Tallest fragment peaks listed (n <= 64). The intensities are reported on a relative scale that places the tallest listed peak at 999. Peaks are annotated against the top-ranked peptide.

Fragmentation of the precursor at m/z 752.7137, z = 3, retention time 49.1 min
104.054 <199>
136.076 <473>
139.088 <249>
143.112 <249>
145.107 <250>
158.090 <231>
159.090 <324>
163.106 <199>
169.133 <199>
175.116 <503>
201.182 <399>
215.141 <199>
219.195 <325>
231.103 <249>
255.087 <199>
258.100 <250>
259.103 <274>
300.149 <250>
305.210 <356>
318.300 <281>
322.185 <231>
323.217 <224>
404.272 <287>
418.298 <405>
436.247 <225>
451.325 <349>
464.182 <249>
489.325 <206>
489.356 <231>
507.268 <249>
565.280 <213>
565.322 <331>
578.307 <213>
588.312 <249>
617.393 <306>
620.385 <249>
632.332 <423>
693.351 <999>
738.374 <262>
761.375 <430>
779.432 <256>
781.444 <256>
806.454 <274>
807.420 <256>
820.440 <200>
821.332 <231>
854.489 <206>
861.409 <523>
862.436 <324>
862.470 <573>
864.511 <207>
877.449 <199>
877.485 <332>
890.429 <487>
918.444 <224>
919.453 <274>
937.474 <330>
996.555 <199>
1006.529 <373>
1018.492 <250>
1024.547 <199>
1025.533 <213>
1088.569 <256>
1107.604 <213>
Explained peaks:
- y(1)+, 175.116
- y(5)+, 632.332
- y(6)+, 761.375
- y(7)+, 890.429
- y(8)+, 1018.492
- b(1)+, 436.247
- b(3)+, 693.351
- b(4)+, 806.454
- b(5)+, 937.474
- y(1)-NH3+, 158.090
- b(5)-H2O+, 919.453
- immonium M, 104.054
- whole tag, 305.210
ID: [iTRAQ8plex]-MEQLMSITQEETENLR
Probability correct: 99%
PTMs: an iTRAQ 8-plex tag on the N-terminus; Calculated monoisotopic mass: 2255.1080 Da; Mass error: +5.0 ppm; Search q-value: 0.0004; Species: Felis catus

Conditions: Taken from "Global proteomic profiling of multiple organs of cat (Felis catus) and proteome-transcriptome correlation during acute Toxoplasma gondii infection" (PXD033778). The sample is from Felis catus. Recorded for this sample: time: 7 days post-infection. The digesting enzyme was trypsin. Instrument of acquisition: TripleTOF 5600.